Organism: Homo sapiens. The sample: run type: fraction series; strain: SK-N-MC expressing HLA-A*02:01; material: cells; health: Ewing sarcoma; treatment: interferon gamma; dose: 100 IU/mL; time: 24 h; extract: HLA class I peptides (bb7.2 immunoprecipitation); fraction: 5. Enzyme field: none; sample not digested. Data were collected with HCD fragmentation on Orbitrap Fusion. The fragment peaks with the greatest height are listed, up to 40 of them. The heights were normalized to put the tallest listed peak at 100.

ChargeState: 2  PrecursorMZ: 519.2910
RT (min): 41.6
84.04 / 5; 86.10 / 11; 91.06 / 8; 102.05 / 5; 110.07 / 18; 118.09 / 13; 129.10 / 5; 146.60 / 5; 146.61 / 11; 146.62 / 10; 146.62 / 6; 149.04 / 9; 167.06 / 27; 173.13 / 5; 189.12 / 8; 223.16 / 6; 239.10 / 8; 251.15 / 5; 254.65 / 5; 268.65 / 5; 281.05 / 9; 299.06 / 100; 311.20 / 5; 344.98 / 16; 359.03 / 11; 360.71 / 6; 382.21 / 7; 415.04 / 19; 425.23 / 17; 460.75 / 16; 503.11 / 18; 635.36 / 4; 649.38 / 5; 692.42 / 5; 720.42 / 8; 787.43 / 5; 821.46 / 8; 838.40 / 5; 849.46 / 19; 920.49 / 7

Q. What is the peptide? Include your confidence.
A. HIREIAEAV
Confidence: 0.99

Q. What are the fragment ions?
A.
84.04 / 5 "E-H2O immonium"; 86.10 / 11 "L/I immonium"; 91.06 / 8 "?"; 102.05 / 5 "E immonium"; 110.07 / 18 "H immonium"; 118.09 / 13 "y1"; 129.10 / 5 "?"; 146.60 / 5 "?"; 146.61 / 11 "?"; 146.62 / 10 "?"; 146.62 / 6 "?"; 149.04 / 9 "?"; 167.06 / 27 "?"; 173.13 / 5 "?"; 189.12 / 8 "y2"; 223.16 / 6 "a2"; 239.10 / 8 "?"; 251.15 / 5 "b2"; 254.65 / 5 "?"; 268.65 / 5 "b4^2"; 281.05 / 9 "?"; 299.06 / 100 "?"; 311.20 / 5 "?"; 344.98 / 16 "?"; 359.03 / 11 "?"; 360.71 / 6 "b6^2"; 382.21 / 7 "?"; 415.04 / 19 "?"; 425.23 / 17 "b7^2"; 460.75 / 16 "b8^2"; 503.11 / 18 "?"; 635.36 / 4 "?"; 649.38 / 5 "b5"; 692.42 / 5 "a6"; 720.42 / 8 "b6"; 787.43 / 5 "y7"; 821.46 / 8 "a7"; 838.40 / 5 "?"; 849.46 / 19 "b7"; 920.49 / 7 "b8"

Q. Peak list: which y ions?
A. y1, y2 and y7.

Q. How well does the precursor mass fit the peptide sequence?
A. Calculated m/z: 519.2905; error: +0.9 ppm.

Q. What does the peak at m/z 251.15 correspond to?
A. The peak at m/z 251.15 is the ion b2, which here means the first 2 residues (HI), charge 1+.